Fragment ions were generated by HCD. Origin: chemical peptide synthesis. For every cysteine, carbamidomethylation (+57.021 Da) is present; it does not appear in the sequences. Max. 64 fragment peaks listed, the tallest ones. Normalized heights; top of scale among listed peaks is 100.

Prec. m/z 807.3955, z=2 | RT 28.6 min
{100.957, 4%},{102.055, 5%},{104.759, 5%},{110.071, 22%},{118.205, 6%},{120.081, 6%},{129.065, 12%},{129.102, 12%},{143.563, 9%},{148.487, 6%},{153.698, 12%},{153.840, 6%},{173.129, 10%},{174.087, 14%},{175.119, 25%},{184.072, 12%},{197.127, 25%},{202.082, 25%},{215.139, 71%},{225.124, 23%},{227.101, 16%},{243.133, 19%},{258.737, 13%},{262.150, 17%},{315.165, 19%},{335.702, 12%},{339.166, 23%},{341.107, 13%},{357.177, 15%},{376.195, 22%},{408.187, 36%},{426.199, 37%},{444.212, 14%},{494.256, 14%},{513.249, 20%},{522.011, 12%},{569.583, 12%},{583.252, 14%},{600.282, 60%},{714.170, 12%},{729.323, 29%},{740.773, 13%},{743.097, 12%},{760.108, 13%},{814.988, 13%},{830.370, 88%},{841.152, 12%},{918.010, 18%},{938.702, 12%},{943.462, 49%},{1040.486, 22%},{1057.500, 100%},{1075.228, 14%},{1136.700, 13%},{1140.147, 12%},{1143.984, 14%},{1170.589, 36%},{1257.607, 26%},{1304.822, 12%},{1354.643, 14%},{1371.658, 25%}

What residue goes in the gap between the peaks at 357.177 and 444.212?
Subtraction gives 87.035, which matches the residue mass of serine (S) (87.032).

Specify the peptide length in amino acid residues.
The peptide has 14 residues.

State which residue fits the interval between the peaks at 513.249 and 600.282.
Spacing 87.033 -> serine (S), residue mass 87.032.

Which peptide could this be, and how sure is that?
EINSLNLTESHNSR (99%)

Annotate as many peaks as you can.
* 102.055 = a1
* 110.071 = Imm-H
* 174.087 = int(NS-CO)
* 175.119 = y1
* 184.072 = int(NS-H2O)
* 202.082 = int(NS)
* 215.139 = a2
* 225.124 = b2-H2O
* 243.133 = b2
* 262.150 = y2
* 315.165 = int(INS)
* 339.166 = b3-H2O
* 357.177 = b3
* 376.195 = y3
* 426.199 = b4-H2O
* 444.212 = b4
* 513.249 = y4
* 583.252 = y5-NH3
* 600.282 = y5
* 729.323 = y6
* 830.370 = y7
* 943.462 = y8
* 1040.486 = y9-NH3
* 1057.500 = y9
* 1170.589 = y10
* 1257.607 = y11
* 1354.643 = y12-NH3
* 1371.658 = y12

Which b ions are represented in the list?
b2, b3 and b4.

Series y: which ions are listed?
y1, y2, y3, y4, y5, y6, y7, y8, y9, y10, y11 and y12.